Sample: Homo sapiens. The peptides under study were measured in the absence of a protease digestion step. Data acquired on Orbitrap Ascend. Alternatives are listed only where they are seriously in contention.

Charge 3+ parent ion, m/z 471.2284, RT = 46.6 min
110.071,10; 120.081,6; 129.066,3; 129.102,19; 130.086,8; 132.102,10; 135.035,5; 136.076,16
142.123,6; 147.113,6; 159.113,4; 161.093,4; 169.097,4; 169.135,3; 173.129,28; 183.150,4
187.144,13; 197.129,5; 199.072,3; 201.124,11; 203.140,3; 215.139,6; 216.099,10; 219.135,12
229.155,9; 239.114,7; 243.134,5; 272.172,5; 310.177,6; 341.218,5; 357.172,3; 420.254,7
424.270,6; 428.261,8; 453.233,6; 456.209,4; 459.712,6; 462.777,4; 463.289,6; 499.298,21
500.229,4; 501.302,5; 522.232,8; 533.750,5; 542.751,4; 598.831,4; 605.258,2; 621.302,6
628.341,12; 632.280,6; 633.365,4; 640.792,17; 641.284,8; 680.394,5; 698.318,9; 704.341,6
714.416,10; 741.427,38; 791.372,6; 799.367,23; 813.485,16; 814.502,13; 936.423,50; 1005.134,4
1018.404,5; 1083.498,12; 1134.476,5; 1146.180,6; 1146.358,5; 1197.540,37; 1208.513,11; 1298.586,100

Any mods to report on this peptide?
No, there is none to report.

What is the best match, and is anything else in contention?
ITNFHTEQMYK [0.99]

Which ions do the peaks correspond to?
110.071 [immonium H], 120.081 [immonium F], 129.102 [y1-H2O], 130.086 [y1-NH3], 136.076 [immonium Y], 147.113 [y1], 187.144 [a2], 197.129 [b2-H2O], 215.139 [b2], 216.099 [int(TN)], 239.114 [int(HT)], 310.177 [y2], 459.712 [y7-H2O++], 500.229 [int(TNFH)], 542.751 [b9-H2O++], 640.792 [y10-H2O++], 641.284 [y10-NH3++], 698.318 [y5], 799.367 [y6], 936.423 [y7], 1083.498 [y8], 1197.540 [y9], 1298.586 [y10]

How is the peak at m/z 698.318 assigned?
Peak m/z 698.318 -> y5: the last 5 residues (EQMYK), charge 1+.

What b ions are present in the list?
b2.

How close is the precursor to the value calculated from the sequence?
+2.3 ppm, based on a calculated m/z of 471.2273.

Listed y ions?
y1, y2, y5, y6, y7, y8, y9 and y10.